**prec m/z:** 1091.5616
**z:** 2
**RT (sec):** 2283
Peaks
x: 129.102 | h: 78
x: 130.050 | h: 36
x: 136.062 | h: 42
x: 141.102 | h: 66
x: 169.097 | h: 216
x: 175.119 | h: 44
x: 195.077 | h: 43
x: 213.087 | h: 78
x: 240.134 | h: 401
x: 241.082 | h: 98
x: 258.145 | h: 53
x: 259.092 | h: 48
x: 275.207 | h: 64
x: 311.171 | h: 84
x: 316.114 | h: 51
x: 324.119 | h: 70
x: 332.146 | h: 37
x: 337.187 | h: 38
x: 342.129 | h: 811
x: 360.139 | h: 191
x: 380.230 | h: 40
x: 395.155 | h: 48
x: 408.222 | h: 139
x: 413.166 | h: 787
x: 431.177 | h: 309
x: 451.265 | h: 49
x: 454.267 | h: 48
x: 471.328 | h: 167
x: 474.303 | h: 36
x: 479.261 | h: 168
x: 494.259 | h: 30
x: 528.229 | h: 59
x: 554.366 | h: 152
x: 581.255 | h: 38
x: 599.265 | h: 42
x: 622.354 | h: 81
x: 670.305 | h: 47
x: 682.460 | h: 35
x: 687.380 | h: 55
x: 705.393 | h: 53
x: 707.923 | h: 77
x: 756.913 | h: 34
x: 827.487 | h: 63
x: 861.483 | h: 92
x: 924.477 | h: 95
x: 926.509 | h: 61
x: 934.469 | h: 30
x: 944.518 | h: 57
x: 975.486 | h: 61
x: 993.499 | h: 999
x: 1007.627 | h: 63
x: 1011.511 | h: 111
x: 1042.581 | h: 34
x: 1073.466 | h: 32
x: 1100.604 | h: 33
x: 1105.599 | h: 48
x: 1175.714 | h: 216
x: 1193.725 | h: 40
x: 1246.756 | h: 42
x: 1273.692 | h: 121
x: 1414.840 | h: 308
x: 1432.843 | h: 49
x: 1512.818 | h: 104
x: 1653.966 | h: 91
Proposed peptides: {"(ac)-SETAPAAPAAPAPVEKT(ph)PVKK": 0.99}
Elemental formula: C94H157N24O33P
Monoisotopic mass: 2181.1083 Da
Mass error: +0.2 ppm
Matched intensity: 71%
Cleavages seen: 11 of 20
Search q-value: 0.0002
Source protein: Histone H1.3 (H1-3, P43277)
Protein positions: 2-22
Annotated peaks: 129.102 [y(1)-H2O]; 130.050 [b(1)]; 141.102 [internal-AP-CO]; 169.097 [internal-AP]; 240.134 [internal-APA]; 241.082 [b(2)-H2O]; 258.145 [internal-EK]; 259.092 [b(2)]; 275.207 [y(2)]; 311.171 [internal-APAA]; 332.146 [a(3)]; 337.187 [internal-PAAP]; 342.129 [b(3)-H2O]; 360.139 [b(3)]; 408.222 [internal-PAAPA]; 413.166 [b(4)-H2O]; 431.177 [b(4)]; 454.267 [internal-PVEK]; 471.328 [y(4)]; 479.261 [internal-PAAPAA]; 494.259 [internal-PAPVE]; 528.229 [b(5)]; 554.366 [y(5)-H3PO4]; 581.255 [b(6)-H2O]; 599.265 [b(6)]; 622.354 [internal-PAPVEK]; 670.305 [b(7)]; 682.460 [y(6)-H3PO4]; 707.923 [y(14)-H3PO4++]; 756.913 [y(14)++]; 827.487 [y(17)-H3PO4++]; 1007.627 [y(9)-H3PO4]; 1042.581 [precursor-H3PO4++]; 1105.599 [y(9)]; 1175.714 [y(11)-H3PO4]; 1246.756 [y(12)-H3PO4]; 1273.692 [y(11)]; 1414.840 [y(14)-H3PO4]; 1512.818 [y(14)]; 1653.966 [y(17)-H3PO4]

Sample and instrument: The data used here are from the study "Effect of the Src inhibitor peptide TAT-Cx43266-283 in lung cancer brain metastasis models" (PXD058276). Organism: Mus musculus. Sample conditions: extract: phosphopeptides (titanium dioxide enrichment). For digestion, trypsin was used. MS instrument: Q Exactive.